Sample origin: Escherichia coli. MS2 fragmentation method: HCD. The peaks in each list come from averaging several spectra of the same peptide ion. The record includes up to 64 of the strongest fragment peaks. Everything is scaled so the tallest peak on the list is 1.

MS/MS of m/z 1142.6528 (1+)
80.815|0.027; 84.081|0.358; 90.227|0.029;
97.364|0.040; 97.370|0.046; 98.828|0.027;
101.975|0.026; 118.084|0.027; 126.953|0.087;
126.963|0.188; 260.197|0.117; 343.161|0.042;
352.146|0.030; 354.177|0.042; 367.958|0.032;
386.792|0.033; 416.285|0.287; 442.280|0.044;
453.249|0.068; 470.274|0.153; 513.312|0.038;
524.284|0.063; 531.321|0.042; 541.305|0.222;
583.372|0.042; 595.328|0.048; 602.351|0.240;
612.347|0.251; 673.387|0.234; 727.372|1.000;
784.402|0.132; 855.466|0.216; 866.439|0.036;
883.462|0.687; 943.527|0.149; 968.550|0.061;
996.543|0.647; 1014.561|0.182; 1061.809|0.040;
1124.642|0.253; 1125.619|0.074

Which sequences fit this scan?
KAGNVAADGVIK
Posterior probability: 0.99

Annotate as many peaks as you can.
- 84.081: imm(K-NH3)
- 260.197: y2
- 343.161: internal ADGV
- 416.285: y4
- 442.280: a5
- 470.274: b5
- 513.312: a6
- 524.284: b6-NH3
- 531.321: y5
- 541.305: b6
- 595.328: b7-NH3
- 602.351: y6
- 612.347: b7
- 673.387: y7
- 727.372: b8
- 784.402: b9
- 855.466: a10
- 866.439: b10-NH3
- 883.462: b10
- 943.527: y10
- 968.550: a11
- 996.543: b11
- 1014.561: y11
- 1124.642: precursor-H2O
- 1125.619: precursor-NH3

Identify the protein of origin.
Elongation factor Ts (tsf, P0A6P1), residues 52 to 63.